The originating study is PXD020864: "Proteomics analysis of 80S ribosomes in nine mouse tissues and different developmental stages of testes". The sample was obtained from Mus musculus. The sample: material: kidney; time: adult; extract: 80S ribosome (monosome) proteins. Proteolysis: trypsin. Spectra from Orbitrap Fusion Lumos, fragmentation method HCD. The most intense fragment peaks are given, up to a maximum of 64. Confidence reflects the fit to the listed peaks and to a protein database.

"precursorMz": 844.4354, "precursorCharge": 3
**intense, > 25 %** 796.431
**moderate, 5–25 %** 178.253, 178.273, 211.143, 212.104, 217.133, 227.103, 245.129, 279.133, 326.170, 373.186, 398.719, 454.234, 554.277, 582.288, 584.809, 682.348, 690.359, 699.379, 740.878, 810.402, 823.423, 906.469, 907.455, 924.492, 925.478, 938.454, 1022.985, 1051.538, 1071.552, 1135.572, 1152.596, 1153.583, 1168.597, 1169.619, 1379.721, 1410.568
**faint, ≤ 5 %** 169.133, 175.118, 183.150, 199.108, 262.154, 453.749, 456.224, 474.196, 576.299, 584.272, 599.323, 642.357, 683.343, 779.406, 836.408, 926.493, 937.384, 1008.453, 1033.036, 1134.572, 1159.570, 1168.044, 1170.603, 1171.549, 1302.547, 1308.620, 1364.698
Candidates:
- LDPEVQQQLTPNPFQPGPEQLR (0.99)
Modifications: none
Calculated monoisotopic mass: 2530.2816 Da
Precursor mass error: +1.1 ppm
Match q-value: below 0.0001
Order not shown by the fragments: L1-P3, E4-V5, P11-N12, P18-L21
Peak annotations: {"796.431": "y7", "373.186": "int PFQ", "924.492": "y8", "1168.597": "y10", "398.719": "y7(2+)", "1152.596": "b10", "699.379": "y6", "584.809": "y10(2+)", "217.133": "int PF-CO", "1379.721": "y12", "227.103": "int PE", "212.104": "int PN", "925.478": "y16(2+)", "907.455": "y8-NH3", "245.129": "int PF", "454.234": "y8-NH3(2+)", "554.277": "b5", "682.348": "b6", "326.170": "b3", "938.454": "b8", "810.402": "b7", "1051.538": "b9", "690.359": "y12(2+)", "906.469": "y8-H2O", "582.288": "int PEVQQ", "1135.572": "b10-NH3", "740.878": "y13(2+)", "1071.552": "y9", "1134.572": "b10-H2O", "642.357": "y5", "453.749": "y8-H2O(2+)", "175.118": "y1", "456.224": "int PNPF", "779.406": "y7-NH3", "576.299": "y10-NH3(2+)", "199.108": "int TP"}